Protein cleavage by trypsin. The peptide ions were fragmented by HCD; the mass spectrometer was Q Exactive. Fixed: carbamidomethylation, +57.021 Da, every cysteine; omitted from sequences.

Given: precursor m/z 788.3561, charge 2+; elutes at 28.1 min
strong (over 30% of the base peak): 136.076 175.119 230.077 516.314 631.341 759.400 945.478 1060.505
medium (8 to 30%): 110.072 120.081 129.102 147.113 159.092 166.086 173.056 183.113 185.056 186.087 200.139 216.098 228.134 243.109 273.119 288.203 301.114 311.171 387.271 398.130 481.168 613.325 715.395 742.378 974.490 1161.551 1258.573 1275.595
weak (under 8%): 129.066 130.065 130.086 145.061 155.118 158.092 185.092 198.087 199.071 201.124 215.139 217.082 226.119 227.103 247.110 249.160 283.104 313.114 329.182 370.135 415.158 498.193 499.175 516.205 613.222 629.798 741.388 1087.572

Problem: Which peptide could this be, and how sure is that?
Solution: DGGANTDWQDEVLR (confidence 99%)

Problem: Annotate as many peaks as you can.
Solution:
m/z 129.07: GA internal
m/z 145.06: a2
m/z 158.09: y1-NH3
m/z 159.09: immonium W
m/z 173.06: b2
m/z 175.12: y1
m/z 186.09: AN internal
m/z 198.09: NT-H2O internal
m/z 199.07: TD-H2O internal
m/z 216.10: NT internal
m/z 217.08: TD internal
m/z 230.08: b3
m/z 243.11: GAN internal
m/z 273.12: a4
m/z 283.10: b4-H2O
m/z 288.20: y2
m/z 301.11: b4
m/z 387.27: y3
m/z 398.13: b5-NH3
m/z 415.16: b5
m/z 498.19: b6-H2O
m/z 499.18: b6-NH3
m/z 516.21: b6
m/z 516.31: y4
m/z 613.22: b7-H2O
m/z 613.33: y5-H2O
m/z 631.34: y5
m/z 741.39: y6-H2O
m/z 742.38: y6-NH3
m/z 759.40: y6
m/z 945.48: y7
m/z 1060.51: y8
m/z 1161.55: y9
m/z 1258.57: y10-NH3
m/z 1275.60: y10

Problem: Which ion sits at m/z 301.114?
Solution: The peak at m/z 301.114 is the ion b4, which here means the first 4 residues (DGGA), charge 1+.